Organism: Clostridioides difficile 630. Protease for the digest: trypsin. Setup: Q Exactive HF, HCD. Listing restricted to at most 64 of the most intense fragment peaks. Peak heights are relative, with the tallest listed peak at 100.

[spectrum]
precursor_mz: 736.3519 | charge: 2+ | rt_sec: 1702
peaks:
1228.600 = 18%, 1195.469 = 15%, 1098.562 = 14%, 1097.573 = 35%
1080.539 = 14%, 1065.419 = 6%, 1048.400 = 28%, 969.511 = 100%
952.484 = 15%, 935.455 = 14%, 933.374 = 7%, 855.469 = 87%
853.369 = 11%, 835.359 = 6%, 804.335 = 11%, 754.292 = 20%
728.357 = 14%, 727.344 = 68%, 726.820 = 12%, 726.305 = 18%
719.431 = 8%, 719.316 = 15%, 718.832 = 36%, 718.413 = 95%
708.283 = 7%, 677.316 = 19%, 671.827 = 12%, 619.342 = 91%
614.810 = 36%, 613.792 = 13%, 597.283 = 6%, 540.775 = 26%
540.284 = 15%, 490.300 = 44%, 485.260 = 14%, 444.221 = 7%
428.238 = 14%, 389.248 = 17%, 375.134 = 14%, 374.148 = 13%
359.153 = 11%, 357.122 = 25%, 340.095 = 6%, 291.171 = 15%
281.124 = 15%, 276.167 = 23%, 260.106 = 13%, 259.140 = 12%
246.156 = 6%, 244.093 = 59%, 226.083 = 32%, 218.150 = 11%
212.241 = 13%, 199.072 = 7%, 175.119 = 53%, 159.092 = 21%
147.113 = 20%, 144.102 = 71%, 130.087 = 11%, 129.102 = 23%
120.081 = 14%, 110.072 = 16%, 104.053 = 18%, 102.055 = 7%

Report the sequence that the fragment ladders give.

A precursor at m/z 736.3519 with charge 2+ means a neutral mass of 1470.689 Da.

The y series goes from the C-terminus, and its starting value is water plus a proton (19.018):
y1 175.119: +156.101 = R
y2 276.167: +101.048 = T
y3 389.248: +113.081 = L/I
y4 490.300: +101.052 = T
y5 619.342: +129.042 = E
y6 718.413: +99.071 = V
y7 855.469: +137.056 = H
y8 969.511: +114.042 = N
y9 1097.573: +128.062 = Q
y10 1228.600: +131.027 = M
Last y -> MH+ (whole peptide): 243.10 = perhaps D + Q, or E + N, or G + W (order unknown)

Reading from the N-terminal end, the b series starts at a proton (1.007):
b2 244.093: +243.086 = perhaps D + Q, or E + N, or G + W (order unknown)
b3 375.134: +131.041 = M
b ion 754.292: +379.158 = an open gap
b ion 853.369: +99.077 = V

What the steps support is (243.086 Da)MQNHVETLTR; they leave the rest open. L = Leu or Ile.

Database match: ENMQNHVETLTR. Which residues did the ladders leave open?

243.086: EN, 243.086 by calculation
Peptide mass: 1470.689 Da (calculated).

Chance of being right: 99%
Peaks accounted for: 969.511 = y8 | 718.413 = y6 | 619.342 = y5 | 855.469 = y7 | 727.344 = parent-H2O^2 | 244.093 = b2 | 175.119 = y1 | 490.300 = y4 | 614.810 = y10^2 | 1097.573 = y9 | 226.083 = b2-H2O | 540.775 = y9-NH3^2 | 357.122 = b3-H2O | 276.167 = y2 | 754.292 = b6 | 104.053 = imm M | 1228.600 = y10 | 726.305 = a6 | 389.248 = y3 | 110.072 = imm H | 952.484 = y8-NH3 | 540.284 = y9-H2O^2 | 1080.539 = y9-NH3 | 485.260 = y8^2 | 375.134 = b3 | 428.238 = y7^2 | 260.106 = int. MQ | 374.148 = int. NMQ | 259.140 = y2-NH3 | 671.827 = y11^2 | 853.369 = b7 | 102.055 = a1 | 835.359 = b7-H2O